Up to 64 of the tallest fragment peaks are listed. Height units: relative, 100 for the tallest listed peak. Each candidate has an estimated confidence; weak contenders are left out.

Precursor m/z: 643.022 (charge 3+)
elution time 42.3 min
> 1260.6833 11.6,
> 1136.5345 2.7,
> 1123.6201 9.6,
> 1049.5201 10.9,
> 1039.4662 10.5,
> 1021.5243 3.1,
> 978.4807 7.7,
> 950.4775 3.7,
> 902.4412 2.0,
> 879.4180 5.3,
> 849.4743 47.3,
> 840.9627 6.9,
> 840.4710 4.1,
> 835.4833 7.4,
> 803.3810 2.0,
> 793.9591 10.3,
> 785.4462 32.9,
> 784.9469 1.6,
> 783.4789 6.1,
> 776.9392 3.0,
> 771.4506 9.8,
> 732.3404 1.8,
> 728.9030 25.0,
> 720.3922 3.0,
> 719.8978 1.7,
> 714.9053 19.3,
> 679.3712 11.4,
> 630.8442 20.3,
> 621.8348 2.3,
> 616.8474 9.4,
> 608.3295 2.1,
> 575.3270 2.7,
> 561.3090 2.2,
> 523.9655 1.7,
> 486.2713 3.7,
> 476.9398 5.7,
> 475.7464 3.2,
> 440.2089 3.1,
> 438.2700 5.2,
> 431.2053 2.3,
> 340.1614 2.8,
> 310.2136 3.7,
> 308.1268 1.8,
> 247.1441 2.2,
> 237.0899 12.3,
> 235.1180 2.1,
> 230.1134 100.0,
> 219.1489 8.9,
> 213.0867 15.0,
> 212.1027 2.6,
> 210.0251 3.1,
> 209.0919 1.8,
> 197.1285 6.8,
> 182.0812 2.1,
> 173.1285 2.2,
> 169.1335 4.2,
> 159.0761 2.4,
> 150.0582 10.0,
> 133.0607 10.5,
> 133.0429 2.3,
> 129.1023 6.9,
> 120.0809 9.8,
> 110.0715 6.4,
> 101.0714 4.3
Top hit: LKLRSANPQDHPVIQPN
Reliability: 99%
Other candidates: -
Chemical formula: C84H139N27O25; Calculated monoisotopic mass: 1926.0435 Da; From protein: Choline dehydrogenase, mitochondrial (CHDH, Q8NE62); Location: 435-451; Taxon: Homo sapiens; Precursor neutral mass: 1926.044 Da; Stretches of unproven order: L1-N7, P8-D10
Assignments: 133.0607 y1, 230.1134 y2, 783.4789 b7, 1123.6201 b10, 1260.6833 b11, 630.8442 b11++, 679.3712 b12++, 728.9030 b13++, 785.4462 b14++, 849.4743 b15++, 212.1027 y2-H2O, 213.0867 y2-NH3, 340.1614 y3-H2O, 902.4412 y8-NH3, 169.1335 b3-H2O++, 621.8348 b11-H2O++, 719.8978 b13-H2O++, 720.3922 b13-NH3++, 776.9392 b14-NH3++, 840.4710 b15-H2O++, 840.9627 b15-NH3++, 159.0761 internal SA, 197.1285 internal PV, 235.1180 internal HP, 310.2136 internal PVI, 438.2700 internal PVIQ, 101.0714 Imm-Q, 110.0715 Imm-H

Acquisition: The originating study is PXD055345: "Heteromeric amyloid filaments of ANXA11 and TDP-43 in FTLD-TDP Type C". Taxonomy: Homo sapiens. Conditions of this sample: material: prefrontal cortex, sarkosyl-insoluble filament extract; clinical group: FTLD-TDP type C; extract: sarkosyl-insoluble, chymotrypsin digest; fraction: 4. Protease used: chymotrypsin. Mass spectrometer: Q Exactive Plus. Fragmentation method: HCD.